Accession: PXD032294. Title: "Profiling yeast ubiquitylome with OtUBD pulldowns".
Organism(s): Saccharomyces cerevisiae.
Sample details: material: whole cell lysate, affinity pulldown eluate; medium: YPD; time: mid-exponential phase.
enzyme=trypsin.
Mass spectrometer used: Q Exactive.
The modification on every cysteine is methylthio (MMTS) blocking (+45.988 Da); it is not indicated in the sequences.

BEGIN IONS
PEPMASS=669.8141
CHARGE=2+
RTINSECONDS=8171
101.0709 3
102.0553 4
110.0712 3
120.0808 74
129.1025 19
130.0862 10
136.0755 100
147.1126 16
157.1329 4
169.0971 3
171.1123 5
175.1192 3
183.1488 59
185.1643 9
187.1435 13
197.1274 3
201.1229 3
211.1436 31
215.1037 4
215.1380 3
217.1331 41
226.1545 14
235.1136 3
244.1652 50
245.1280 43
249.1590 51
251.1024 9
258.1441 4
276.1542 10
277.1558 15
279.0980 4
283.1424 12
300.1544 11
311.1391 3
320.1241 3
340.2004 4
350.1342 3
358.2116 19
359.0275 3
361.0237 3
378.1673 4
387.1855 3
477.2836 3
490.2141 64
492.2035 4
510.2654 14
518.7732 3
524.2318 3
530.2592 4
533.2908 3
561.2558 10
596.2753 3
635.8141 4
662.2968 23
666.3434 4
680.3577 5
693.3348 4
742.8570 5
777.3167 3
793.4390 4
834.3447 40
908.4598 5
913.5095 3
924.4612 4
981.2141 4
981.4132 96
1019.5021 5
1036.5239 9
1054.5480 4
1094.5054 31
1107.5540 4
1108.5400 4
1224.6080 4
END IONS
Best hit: FPIFGDTAPCPK [very high, 99%]
Elemental formula: C62H91N13O16S2 | Theoretical neutral mass: 1337.6148 Da | Mass error: -0.9 ppm | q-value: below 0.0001 | Order not fixed by the main ion series: P9-C10
What each peak is: 120.0808 is Imm-F | 129.1025 is y1-H2O | 130.0862 is y1-NH3 | 147.1126 is y1 | 169.0971 is internal AP | 183.1488 is internal PI-CO | 211.1436 is internal PI | 217.1331 is a2 | 226.1545 is y2-H2O | 244.1652 is y2 | 245.1280 is b2 | 320.1241 is internal FGD | 340.2004 is b3-H2O | 358.2116 is b3 | 490.2141 is y4 | 530.2592 is internal PIFGD | 561.2558 is y5 | 596.2753 is y11(2+) | 662.2968 is y6 | 777.3167 is y7 | 834.3447 is y8 | 981.4132 is y9 | 1094.5054 is y10